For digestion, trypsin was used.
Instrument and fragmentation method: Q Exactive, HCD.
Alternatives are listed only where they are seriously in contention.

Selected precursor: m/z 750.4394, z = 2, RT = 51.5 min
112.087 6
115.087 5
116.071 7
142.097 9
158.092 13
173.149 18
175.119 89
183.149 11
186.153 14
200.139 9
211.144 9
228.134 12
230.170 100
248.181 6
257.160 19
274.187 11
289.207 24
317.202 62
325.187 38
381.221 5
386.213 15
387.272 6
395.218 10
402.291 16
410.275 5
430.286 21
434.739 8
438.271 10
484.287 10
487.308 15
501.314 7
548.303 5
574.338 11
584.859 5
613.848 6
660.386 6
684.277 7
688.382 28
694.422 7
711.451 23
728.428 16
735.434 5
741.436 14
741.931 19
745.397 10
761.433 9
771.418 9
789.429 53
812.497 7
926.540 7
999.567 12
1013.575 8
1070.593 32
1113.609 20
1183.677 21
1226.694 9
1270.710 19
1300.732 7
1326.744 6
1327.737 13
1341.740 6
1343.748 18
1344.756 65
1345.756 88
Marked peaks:
y1 +R 175.119
y2 +V 274.187
y3 +I 387.272
y4 +N 501.314
y6 +PI 711.451
y7 +T 812.497
y8 +N 926.540
y9 +S 1013.575
y10 +G 1070.593
y11 +L 1183.677
b1 +[+229.1629]-S 317.202
b2 +L 430.286
b3 +G 487.308
b4 +S 574.338
b5 +N 688.382
b6 +T 789.429
b8 +PI 999.567
b9 +N 1113.609
b10 +I 1226.694
y1-NH3 158.092
y2-NH3 257.160
y4-NH3 484.287
y6-NH3 694.422
b6-H2O 771.418
a1 289.207
a2 402.291
a5 660.386
a6 761.433
p-H2O(2+) 741.436
p-NH3(2+) 741.931
int(PI-CO) 183.149
int(IN-CO) 200.139
int(PI) 211.144
int(IN) 228.134
int(PIN) 325.187
int(PINI) 438.271
imm. R-NH3 112.087
tag ion 230.170
What it could be:
1. [+229.1629]-SLGSNTPINIVR	0.99
Elemental formula: C62[13C]4H115N18[15N]O20
Theoretical neutral mass: 1498.8670 Da
Precursor error: -1.9 ppm
Explained intensity: 67%
Backbone bonds with an ion: 10 of 11